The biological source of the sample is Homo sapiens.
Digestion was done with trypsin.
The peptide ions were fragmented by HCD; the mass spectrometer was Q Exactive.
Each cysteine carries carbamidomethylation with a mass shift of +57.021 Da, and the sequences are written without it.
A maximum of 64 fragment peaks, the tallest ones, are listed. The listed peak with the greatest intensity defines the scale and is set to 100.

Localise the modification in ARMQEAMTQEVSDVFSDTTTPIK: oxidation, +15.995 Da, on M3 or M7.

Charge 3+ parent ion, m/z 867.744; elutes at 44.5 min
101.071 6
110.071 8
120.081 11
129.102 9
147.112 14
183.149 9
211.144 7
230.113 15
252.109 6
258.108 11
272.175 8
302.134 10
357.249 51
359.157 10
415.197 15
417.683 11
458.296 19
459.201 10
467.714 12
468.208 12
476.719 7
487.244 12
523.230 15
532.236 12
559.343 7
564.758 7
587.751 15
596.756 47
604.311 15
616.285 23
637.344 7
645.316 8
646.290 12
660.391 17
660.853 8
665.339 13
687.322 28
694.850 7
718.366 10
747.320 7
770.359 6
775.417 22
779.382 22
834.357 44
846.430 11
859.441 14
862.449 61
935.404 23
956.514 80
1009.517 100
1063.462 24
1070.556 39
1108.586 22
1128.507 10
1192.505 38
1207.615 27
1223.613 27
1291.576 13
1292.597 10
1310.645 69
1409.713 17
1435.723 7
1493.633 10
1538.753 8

M7 carries the modification: ARMQEAM(ox)TQEVSDVFSDTTTPIK. A modification at M7 accounts for b4 at 487.244, b5 at 616.285 and b6 at 687.322, whereas one at M3 does not.

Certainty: 99%
Fragment assignments: y1 at 147.112; y3 at 357.249; y4 at 458.296; y5 at 559.343; y6 at 660.391; y7 at 775.417; y8 at 862.449; y9 at 1009.517; y10 at 1108.586; y11 at 1223.613; y12 at 1310.645; y13 at 1409.713; y14 at 1538.753; b4 at 487.244; b5 at 616.285; b6 at 687.322; b7 at 834.357; b7^2 at 417.683; b8 at 935.404; b8^2 at 468.208; b9 at 1063.462; b9^2 at 532.236; b10 at 1192.505; b10^2 at 596.756; b11 at 1291.576; b11^2 at 646.290; b13 at 1493.633; b13^2 at 747.320; y1-H2O at 129.102; b7-CH4SO at 770.359; b8-H2O^2 at 459.201; b9-H2O^2 at 523.230; b10-CH4SO at 1128.507; b10-H2O^2 at 587.751; internal PI-CO at 183.149; internal PI at 211.144; internal TQ at 230.113; internal QE at 258.108; internal VSD at 302.134; internal TQE at 359.157; imm. Q at 101.071; imm. F at 120.081